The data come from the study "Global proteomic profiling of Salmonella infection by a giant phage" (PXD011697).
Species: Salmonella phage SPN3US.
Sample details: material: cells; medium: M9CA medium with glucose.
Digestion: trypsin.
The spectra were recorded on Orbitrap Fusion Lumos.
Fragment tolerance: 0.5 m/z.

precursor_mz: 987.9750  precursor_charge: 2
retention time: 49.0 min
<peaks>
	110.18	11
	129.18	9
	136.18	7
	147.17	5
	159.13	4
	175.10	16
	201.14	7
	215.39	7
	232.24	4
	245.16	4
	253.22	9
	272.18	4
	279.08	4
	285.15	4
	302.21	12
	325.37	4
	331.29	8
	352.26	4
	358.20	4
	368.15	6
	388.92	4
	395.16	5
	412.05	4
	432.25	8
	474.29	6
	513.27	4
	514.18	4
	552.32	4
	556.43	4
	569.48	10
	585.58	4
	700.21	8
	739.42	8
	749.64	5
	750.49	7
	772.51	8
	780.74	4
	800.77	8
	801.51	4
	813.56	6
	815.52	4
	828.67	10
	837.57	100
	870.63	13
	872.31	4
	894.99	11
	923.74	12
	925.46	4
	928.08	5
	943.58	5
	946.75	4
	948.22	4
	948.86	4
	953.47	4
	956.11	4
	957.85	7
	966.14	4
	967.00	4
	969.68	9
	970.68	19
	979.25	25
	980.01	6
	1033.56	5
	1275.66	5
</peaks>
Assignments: y1 = 175.10 | y2 = 232.24 | y3 = 331.29 | y4 = 432.25 | y5 = 569.48 | y7 = 739.42 | y8 = 870.63 | y9 = 1033.56 | y14++ = 837.57 | y15++ = 894.99 | b3 = 302.21 | b6 = 700.21 | y5-NH3 = 552.32 | b8-NH3 = 925.46 | a2 = 159.13 | b7 or y14-H2O++ = 828.67 | precursor-H2O++ = 979.25 | H immonium = 110.18 | Y immonium = 136.18
What it could be: {"GEDLREQNYMGLHTVGR": 0.99}
PTMs: none
Formula: C82H131N27O28S
Backbone bonds with an ion: 11 of 16
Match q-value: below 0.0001
Measured neutral mass: 1973.935 Da
Order not fixed by the main ion series: G1-E2, L4-E6, Q7-N8, G11-L12